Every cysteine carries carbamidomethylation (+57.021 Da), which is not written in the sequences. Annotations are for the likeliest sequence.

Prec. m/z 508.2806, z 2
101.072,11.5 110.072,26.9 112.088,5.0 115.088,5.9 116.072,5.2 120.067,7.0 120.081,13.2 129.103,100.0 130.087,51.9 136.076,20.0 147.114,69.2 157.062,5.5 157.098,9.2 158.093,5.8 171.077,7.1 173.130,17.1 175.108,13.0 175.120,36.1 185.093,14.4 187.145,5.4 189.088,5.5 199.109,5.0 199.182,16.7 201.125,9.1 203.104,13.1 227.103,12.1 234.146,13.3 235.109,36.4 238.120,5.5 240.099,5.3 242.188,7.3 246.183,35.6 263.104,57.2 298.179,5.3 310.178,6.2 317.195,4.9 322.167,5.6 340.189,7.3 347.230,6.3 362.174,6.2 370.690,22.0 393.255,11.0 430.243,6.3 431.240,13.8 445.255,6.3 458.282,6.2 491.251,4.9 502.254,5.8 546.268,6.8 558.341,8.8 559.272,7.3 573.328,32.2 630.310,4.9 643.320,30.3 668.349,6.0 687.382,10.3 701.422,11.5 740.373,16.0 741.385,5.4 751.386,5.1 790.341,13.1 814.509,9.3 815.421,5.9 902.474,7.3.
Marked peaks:
y_1+: 175.12
y_3+: 317.20
y_4+: 445.26
y_5+: 558.34
y_6+: 687.38
y_8+: 902.47
b_2+: 201.13
y_1-NH3+: 158.09
a_2+: 173.13
imm(Q): 101.07
imm(R-NH3): 112.09
What it could be:
* LSQEIQAAR (confidence 90%)
Modified residues: none | Molecular formula: C42H74N14O15 | Explained intensity: 13% | Bond coverage: 7 of 8 | Protein: MICOS complex subunit MIC60 (MIC60, Q5A044) | Taxon: Candida albicans

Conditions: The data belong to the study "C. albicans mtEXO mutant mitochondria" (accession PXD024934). The specimen is from Candida albicans. Conditions of this sample: material: isolated mitochondria; extract: FASP trypsin digest. Proteolysis was carried out with trypsin. Run on LTQ Orbitrap Elite, fragmented with HCD.